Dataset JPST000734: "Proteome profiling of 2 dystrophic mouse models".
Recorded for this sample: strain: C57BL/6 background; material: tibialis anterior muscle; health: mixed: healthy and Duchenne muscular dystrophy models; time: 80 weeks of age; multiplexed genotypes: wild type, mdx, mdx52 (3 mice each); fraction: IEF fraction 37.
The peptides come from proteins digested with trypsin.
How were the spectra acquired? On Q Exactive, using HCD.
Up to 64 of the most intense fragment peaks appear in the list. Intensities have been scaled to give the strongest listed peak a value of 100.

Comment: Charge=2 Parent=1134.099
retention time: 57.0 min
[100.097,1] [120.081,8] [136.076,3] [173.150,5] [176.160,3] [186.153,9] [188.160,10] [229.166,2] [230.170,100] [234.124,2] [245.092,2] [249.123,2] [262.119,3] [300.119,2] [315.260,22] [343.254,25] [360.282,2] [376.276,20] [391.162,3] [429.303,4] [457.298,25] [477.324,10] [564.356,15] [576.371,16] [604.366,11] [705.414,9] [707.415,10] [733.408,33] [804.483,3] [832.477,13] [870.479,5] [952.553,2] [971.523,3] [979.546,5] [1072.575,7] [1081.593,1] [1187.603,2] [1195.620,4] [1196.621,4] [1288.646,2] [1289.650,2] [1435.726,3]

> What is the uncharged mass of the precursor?
It comes to 2266.183 Da, via (m/z − 1.00728) × 2.

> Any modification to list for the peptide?
Yes, the peptide bears a TMT 6/10/11-plex tag on the N-terminus, methylation on E12 and a TMT 6/10/11-plex tag on K15.

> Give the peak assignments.
y1+ +K(tmt) = 376.276, y2+ +T = 477.324, y3+ +S = 564.356, y4+ +E(me) = 707.415, y5+ +Y = 870.479, y6+ +T = 971.523, y7+ +T = 1072.575, y8+ +D = 1187.603, y9+ +T = 1288.646, y10+ +F = 1435.726, b1+ +(tmt)-I = 343.254, b2+ +N = 457.298, b3+ +F = 604.366, b4+ +E = 733.408, b5+ +V = 832.477, b6+ +F = 979.546, b8+ +TD = 1195.620, a1+ = 315.260, a2+ = 429.303, a3+ = 576.371, a4+ = 705.414, a5+ = 804.483, int(NF-CO) = 234.124, int(FT) = 249.123, int(NF) = 262.119, int(NFE) = 391.162, imm. F = 120.081, imm. Y = 136.076, whole tag = 230.170, b8+ M+1 = 1196.621, y9+ M+1 = 1289.650

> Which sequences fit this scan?
(tmt)-INFEVFTDTTYE(me)STK(tmt) [90%]

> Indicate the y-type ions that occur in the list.
y1, y2, y3, y4, y5, y6, y7, y8, y9 and y10.

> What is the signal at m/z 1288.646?
The peak at m/z 1288.646 comes from y9+, that is, the last 9 residues (TDTTYESTK), charge 1+.

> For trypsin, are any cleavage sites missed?
No missed cleavages.